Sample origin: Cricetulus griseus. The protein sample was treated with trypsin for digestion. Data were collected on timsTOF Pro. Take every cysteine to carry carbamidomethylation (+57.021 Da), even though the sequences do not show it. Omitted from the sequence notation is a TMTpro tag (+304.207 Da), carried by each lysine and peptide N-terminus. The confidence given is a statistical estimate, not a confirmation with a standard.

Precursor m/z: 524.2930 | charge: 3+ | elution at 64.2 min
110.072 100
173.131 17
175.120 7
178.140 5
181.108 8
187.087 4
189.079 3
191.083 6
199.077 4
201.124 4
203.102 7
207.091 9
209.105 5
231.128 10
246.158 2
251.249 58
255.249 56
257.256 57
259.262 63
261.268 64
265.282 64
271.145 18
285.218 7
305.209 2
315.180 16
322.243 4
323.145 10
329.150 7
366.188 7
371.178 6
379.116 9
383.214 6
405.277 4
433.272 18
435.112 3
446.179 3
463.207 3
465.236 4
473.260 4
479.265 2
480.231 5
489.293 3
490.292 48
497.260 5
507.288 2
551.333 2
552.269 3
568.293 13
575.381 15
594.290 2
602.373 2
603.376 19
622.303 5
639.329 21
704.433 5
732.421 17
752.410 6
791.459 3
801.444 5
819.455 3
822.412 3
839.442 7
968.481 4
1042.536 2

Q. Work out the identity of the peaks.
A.
175.120,y1 +R
246.158,y2 +A
383.214,y3 +H
497.260,y4 +N
568.293,y5 +A
639.329,y6 +A
752.410,y7 +L
839.442,y8 +S
968.481,y9 +E
433.272,b1 +Q
490.292,b2 +G
603.376,b3 +L
732.421,b4 +E
819.455,b5 +S
366.188,y3-NH3
480.231,y4-NH3
622.303,y6-NH3
822.412,y8-NH3
473.260,b2-NH3
801.444,b5-H2O
405.277,a1
575.381,a3
791.459,a5
323.145,int ANH
110.072,H immonium

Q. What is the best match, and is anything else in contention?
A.
- QGLESLAANHAR - near certain, 99%

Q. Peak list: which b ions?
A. b1, b2, b3, b4 and b5.

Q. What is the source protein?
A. Tyrosine--tRNA ligase (Yars2, A0A8C2MSX7), residues 141 to 152.